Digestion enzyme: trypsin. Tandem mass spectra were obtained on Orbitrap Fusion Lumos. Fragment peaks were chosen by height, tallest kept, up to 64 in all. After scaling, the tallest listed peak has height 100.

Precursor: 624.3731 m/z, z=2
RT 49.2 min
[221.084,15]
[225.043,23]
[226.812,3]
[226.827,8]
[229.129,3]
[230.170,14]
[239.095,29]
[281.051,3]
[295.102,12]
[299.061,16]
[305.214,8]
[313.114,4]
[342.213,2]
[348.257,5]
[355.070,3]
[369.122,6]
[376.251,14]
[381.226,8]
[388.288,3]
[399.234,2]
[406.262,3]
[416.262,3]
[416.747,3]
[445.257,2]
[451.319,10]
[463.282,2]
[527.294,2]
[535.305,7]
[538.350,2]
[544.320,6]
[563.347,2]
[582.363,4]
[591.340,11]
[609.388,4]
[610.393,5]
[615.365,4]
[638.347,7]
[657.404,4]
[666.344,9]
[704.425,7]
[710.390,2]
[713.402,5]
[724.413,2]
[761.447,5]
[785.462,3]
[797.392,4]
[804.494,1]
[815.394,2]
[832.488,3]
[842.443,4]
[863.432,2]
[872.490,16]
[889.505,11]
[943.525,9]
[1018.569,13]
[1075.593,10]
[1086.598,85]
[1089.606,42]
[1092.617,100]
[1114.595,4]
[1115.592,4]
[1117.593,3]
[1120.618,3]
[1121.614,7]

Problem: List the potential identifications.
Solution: (+304.21)-ASQLGAGLAR - 0.99

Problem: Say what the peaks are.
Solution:
m/z 229.129: y2-17
m/z 305.214: intact tag
m/z 342.213: y3-17
m/z 348.257: a1
m/z 376.251: b1
m/z 399.234: y4-17
m/z 416.262: y4
m/z 463.282: b2
m/z 527.294: y6-17
m/z 544.320: y6
m/z 563.347: a3
m/z 591.340: b3
m/z 615.365: precursor-18^2
m/z 657.404: y7
m/z 704.425: b4
m/z 761.447: b5
m/z 785.462: y8
m/z 804.494: a6
m/z 832.488: b6
m/z 872.490: y9
m/z 889.505: b7

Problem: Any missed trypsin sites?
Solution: None present.

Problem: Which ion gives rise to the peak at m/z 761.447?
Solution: Ion: b5. m/z: 761.447. Corresponds to the first 5 residues (ASQLG), charge 1+.

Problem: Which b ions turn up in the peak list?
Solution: b1, b2, b3, b4, b5, b6 and b7.

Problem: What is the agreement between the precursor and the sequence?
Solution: m/z (calc) = 624.3732; error = -0.1 ppm.